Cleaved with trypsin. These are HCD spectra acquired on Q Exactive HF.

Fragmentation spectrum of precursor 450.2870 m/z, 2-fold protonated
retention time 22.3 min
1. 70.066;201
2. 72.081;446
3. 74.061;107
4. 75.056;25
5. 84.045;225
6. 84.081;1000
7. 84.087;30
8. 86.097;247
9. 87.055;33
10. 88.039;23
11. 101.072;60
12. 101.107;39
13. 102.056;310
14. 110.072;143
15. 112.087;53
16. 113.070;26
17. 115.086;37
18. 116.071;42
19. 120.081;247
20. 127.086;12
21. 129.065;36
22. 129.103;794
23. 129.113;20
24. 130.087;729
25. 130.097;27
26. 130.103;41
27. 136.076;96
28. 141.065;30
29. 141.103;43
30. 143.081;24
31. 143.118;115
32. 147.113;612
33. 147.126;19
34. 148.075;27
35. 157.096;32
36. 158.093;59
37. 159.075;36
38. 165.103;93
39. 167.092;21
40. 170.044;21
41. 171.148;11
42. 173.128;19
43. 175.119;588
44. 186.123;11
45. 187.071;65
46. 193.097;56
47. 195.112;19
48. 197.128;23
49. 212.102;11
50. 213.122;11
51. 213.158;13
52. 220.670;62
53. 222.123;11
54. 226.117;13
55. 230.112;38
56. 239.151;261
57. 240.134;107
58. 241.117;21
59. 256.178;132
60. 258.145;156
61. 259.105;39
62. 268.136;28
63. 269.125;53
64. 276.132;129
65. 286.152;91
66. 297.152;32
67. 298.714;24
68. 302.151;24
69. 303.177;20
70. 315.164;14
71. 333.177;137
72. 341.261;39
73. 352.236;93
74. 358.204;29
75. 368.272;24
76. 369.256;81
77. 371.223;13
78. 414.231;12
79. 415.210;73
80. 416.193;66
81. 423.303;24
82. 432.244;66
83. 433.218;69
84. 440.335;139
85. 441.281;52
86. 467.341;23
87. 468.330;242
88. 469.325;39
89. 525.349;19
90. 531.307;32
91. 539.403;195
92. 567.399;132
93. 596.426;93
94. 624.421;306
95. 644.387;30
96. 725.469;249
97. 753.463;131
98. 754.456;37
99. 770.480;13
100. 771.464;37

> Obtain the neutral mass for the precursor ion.
898.559 Da, from (m/z − 1.00728) × 2.

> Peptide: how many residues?
8 residues.

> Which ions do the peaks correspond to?
147.113 y1; 333.177 y3; 432.244 y4; 256.178 b2; 468.330 b4; 567.399 b5; 624.421 b6; 753.463 b7; 129.103 y1-H2O; 130.087 y1-NH3; 258.145 y2-H2O; 315.164 y3-H2O; 414.231 y4-H2O; 239.151 b2-NH3; 352.236 b3-NH3; 440.335 a4; 539.403 a5; 596.426 a6; 725.469 a7; 441.281 prec-H2O(2+); 72.081 imm V; 84.045 imm E-H2O; 84.081 imm K-NH3; 86.097 imm L/I; 101.107 imm K; 102.056 imm E; 112.087 imm R-NH3; 129.113 imm R

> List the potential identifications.
* VRIVVGEK: 0.99

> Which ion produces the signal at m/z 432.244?
That's y4 at m/z 432.244, in other words the last 4 residues (VGEK), charge 1+.